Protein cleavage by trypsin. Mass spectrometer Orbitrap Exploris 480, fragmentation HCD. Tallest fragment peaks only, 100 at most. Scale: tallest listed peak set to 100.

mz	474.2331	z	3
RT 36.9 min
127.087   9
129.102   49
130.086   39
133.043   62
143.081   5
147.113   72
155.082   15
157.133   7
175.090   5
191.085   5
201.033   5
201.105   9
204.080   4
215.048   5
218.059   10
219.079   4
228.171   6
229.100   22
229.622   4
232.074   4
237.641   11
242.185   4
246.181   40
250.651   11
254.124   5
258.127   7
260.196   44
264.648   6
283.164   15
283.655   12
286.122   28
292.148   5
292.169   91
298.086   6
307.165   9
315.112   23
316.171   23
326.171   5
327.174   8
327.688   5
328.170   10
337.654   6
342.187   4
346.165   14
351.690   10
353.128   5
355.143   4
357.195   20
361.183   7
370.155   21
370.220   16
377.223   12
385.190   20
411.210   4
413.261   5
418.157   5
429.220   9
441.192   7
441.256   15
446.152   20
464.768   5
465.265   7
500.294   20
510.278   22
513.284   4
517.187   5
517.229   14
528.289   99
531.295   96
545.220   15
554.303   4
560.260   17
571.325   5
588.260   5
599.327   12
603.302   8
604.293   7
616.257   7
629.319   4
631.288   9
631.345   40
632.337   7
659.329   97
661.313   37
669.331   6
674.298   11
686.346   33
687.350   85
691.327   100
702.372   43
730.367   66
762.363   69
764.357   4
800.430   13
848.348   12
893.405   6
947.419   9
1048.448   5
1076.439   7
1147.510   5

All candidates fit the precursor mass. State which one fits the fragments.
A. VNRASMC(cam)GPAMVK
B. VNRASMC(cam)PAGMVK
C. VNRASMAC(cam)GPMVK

C = VNRASMAC(cam)GPMVK.

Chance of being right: 99%
Annotated peaks: {"int(GP-28)": 127.087, "y1-18": 129.102, "y1-17": 130.086, "imm C(cam)": 133.043, "y1": 147.113, "int(GP)": 155.082, "int(SM-28)": 191.085, "int(PM-28)": 201.105, "int(AC(cam)-28)": 204.080, "int(C(cam)G)": 218.059, "int(SM)": 219.079, "y2-18": 228.171, "int(PM)": 229.100, "int(AC(cam))": 232.074, "y4^2": 237.641, "y2": 246.181, "b5^2": 264.648, "int(GPM)": 286.122, "int(C(cam)GP)": 315.112, "int(PMV)": 328.170, "y6-17^2": 337.654, "int(NRA)": 342.187, "y6^2": 346.165, "b3": 370.220, "y3": 377.223, "int(GPMV)": 385.190, "a4": 413.261, "int(NRAS)": 429.220, "b4": 441.256, "int(C(cam)GPM)": 446.152, "a5": 500.294, "b5-18": 510.278, "b5": 528.289, "y5": 531.295, "b11^2": 588.260, "y11^2": 604.293, "b6": 659.329, "y12^2": 661.313, "y6-17": 674.298, "y6": 691.327, "a7": 702.372, "b7": 730.367, "y7": 762.363, "y8": 893.405, "b9": 947.419}